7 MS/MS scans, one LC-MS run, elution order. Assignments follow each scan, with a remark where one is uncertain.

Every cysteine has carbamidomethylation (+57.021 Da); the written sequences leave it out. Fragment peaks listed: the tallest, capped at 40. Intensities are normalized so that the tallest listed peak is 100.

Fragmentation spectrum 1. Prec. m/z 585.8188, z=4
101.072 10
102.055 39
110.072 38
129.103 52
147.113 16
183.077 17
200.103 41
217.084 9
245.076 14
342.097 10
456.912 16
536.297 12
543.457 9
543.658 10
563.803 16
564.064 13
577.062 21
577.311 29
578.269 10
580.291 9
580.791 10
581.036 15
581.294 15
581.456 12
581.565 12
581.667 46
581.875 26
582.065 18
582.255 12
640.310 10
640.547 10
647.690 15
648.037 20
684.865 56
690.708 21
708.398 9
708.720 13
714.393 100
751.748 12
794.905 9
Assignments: {"147.113": "y1", "647.690": "y18³⁺", "690.708": "y19³⁺", "714.393": "y20³⁺", "200.103": "b2", "794.905": "b16²⁺", "129.103": "y1-H2O", "183.077": "b2-NH3", "581.565": "precursor-NH3⁴⁺", "101.072": "imm(Q)", "102.055": "imm(E)", "110.072": "imm(H)"}
Sequence: AQAEASKRPPGHGATEVLHQKK
Estimated confidence: 60%

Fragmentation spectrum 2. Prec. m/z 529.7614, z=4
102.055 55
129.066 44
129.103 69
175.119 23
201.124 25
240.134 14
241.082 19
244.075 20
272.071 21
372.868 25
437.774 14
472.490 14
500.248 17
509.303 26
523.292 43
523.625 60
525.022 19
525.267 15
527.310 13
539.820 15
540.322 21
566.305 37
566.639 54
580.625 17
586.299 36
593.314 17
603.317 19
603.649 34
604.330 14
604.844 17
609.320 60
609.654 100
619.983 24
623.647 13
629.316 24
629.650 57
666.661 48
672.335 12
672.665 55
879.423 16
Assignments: {"175.119": "y1", "527.310": "y4", "593.314": "y10²⁺", "586.299": "y15³⁺", "619.983": "y16³⁺", "241.082": "b2-H2O", "102.055": "a1"}
Sequence: EETGEEKQSSLEEISKHR
Estimated confidence: 90%
Bonds covered: 5 of 17

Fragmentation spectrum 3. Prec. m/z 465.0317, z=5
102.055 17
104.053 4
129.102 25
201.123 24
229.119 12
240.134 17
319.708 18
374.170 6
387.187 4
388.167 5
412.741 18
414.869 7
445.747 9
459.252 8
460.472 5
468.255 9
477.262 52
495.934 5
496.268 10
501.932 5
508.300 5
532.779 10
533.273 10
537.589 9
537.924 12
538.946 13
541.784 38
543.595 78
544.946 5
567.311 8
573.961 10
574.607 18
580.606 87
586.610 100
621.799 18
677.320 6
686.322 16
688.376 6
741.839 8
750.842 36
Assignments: {"567.311": "y9²⁺", "688.376": "y11²⁺", "459.252": "y11³⁺", "501.932": "y12³⁺", "544.946": "y13³⁺", "573.961": "y14³⁺", "102.055": "imm(E)", "104.053": "imm(M)"}
Sequence: IMDNQSEQLEGKEKKQMER
Estimated confidence: 90%
Bonds covered: 5 of 18

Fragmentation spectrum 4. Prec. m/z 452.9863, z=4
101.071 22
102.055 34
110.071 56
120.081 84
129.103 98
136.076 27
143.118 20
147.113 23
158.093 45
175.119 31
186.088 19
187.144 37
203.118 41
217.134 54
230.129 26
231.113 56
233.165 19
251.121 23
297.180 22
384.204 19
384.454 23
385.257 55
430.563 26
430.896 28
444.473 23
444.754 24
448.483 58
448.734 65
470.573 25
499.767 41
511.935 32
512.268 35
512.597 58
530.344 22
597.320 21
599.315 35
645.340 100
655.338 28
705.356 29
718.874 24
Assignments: {"175.119": "y1", "385.257": "y3", "297.180": "y5²⁺", "705.356": "y12²⁺", "470.573": "y12³⁺", "186.088": "b2", "158.093": "a2", "448.483": "precursor-H2O⁴⁺", "102.055": "imm(E)", "110.071": "imm(H)", "448.734": "precursor-H2O⁴⁺ M+1"}
Sequence: NATITNETEIEAHPIR
Estimated confidence: 90%
Bonds covered: 5 of 15

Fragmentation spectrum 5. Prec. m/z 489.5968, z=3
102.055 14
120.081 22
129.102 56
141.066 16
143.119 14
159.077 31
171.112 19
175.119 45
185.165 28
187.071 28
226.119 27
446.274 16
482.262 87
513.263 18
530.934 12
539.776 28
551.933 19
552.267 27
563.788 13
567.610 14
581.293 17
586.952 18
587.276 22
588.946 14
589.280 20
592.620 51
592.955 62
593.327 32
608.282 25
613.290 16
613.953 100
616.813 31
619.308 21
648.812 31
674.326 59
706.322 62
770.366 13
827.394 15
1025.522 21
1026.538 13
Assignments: {"175.119": "y1", "1025.522": "y7", "513.263": "y7²⁺", "563.788": "y8²⁺", "619.308": "y9-NH3²⁺", "185.165": "a2", "102.055": "imm(E)", "120.081": "imm(F)"}
Sequence: VLQTPFYKEWR
Estimated confidence: 90%
Bonds covered: 3 of 10

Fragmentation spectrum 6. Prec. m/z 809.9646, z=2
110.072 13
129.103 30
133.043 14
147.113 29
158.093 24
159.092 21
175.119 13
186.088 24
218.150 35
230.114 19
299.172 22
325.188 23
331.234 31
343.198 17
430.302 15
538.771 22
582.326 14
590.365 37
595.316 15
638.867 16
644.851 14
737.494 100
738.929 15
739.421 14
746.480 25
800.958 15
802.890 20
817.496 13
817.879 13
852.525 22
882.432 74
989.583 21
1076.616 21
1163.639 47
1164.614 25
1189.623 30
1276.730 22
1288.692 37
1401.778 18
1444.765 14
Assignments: {"147.113": "y1", "218.150": "y2", "331.234": "y3", "430.302": "y4", "737.494": "y7", "852.525": "y8", "989.583": "y9", "1076.616": "y10", "1163.639": "y11", "582.326": "y11²⁺", "1276.730": "y12", "638.867": "y12²⁺", "738.929": "y14²⁺", "230.114": "b3", "343.198": "b4", "882.432": "b9", "538.771": "b11²⁺", "1189.623": "b12", "595.316": "b12²⁺", "1288.692": "b13", "644.851": "b13²⁺", "1401.778": "b14", "129.103": "y1-H2O", "325.188": "b4-H2O", "800.958": "precursor-H2O²⁺", "110.072": "imm(H)"}
Sequence: AASILSSHDPPIVLAK
Estimated confidence: 99%
Bonds covered: 13 of 15

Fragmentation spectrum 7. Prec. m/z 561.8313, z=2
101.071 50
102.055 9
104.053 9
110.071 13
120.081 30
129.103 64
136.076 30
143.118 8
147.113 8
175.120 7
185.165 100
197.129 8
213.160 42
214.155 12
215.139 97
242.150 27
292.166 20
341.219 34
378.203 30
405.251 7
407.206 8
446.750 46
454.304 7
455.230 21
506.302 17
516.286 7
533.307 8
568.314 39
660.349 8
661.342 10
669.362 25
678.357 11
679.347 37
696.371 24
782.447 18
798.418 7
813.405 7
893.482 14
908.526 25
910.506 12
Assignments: {"215.139": "y2", "378.203": "y3", "506.302": "y4", "669.362": "y5", "782.447": "y6", "910.506": "y7", "213.160": "b2", "341.219": "b3", "454.304": "b4", "908.526": "b7", "197.129": "y2-H2O", "893.482": "y7-NH3", "185.165": "a2", "214.155": "internal-LQ-CO", "242.150": "internal-LQ", "292.166": "internal-YK", "405.251": "internal-LYK", "455.230": "internal-YKY", "533.307": "internal-QLYK", "568.314": "internal-LYKY", "101.071": "imm(Q)", "136.076": "imm(Y)"}
Sequence: VLQLYKYPV
Estimated confidence: 99%
Bonds covered: 6 of 8

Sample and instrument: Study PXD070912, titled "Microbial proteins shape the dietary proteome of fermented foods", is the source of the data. Recorded for this sample: material: tempeh; extract: SDS lysate, S-Trap tryptic peptides. The proteins were cleaved with trypsin. Instrument and fragmentation method: Orbitrap Exploris 480, HCD.